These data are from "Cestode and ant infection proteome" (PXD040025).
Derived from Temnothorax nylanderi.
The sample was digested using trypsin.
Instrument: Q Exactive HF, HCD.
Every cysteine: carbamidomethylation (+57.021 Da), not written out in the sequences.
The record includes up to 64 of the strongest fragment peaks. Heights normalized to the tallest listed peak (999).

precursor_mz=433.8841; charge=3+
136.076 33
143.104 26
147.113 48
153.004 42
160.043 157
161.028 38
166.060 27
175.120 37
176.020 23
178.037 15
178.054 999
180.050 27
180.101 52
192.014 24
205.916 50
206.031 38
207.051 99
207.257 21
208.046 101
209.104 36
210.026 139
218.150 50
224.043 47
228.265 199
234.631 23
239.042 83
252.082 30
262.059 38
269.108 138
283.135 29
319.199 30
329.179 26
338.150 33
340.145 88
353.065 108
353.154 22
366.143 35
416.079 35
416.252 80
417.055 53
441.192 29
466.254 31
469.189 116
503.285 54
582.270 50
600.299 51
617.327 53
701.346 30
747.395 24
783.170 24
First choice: MHAEITNSPTAK [high]
Chemical formula: C54H90N16O19S; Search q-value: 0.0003; Order not fixed by the main ion series: M1-H2
Fragment assignments:
m/z 269.108: b2
m/z 469.189: b4
m/z 340.145: b3
m/z 416.252: y4
m/z 503.285: y5
m/z 617.327: y6
m/z 600.299: y6-NH3
m/z 582.270: b5
m/z 218.150: y2
m/z 147.113: y1
m/z 338.150: internal HAE
m/z 319.199: y3
m/z 701.346: y7-NH3
m/z 441.192: a4